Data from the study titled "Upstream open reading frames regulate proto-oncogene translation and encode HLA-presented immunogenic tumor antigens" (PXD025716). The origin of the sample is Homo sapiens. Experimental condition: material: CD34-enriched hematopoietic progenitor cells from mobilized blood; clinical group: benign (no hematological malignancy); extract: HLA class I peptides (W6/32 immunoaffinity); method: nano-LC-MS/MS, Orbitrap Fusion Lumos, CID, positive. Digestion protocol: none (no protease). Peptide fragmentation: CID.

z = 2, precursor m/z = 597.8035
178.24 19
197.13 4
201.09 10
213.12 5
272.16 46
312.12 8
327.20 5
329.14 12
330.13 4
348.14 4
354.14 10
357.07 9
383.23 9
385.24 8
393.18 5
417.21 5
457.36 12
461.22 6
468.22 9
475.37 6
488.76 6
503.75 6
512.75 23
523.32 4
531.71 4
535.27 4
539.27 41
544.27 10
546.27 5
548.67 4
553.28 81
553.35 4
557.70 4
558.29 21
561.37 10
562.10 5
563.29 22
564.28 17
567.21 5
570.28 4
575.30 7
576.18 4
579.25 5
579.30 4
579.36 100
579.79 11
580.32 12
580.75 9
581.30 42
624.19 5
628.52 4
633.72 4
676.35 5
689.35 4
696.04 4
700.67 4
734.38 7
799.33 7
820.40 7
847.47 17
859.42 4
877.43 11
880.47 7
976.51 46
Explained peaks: 201.09 y2-H2O, 330.13 y3-H2O, 348.14 y3, 461.22 y4, 488.76 b10++, 503.75 y10-H2O++, 512.75 y10++, 544.27 b11-H2O++, 553.28 b11++, 676.35 y6, 734.38 b8, 820.40 y8, 847.47 b9, 859.42 y9-H2O, 877.43 y9, 976.51 b10
Ranked matches: {"GLFGGSSKIEEA": "secure, 99%"}
Modified residues: none
Calculated mass: 1193.5928 Da
Bond coverage: 8 of 11
Protein: Alpha-soluble NSF attachment protein (NAPA, P54920)
Protein's organism: Homo sapiens
Measured neutral mass: 1193.592 Da
Residues whose order the peaks leave open: G1-L2, G5-S6, S7-K8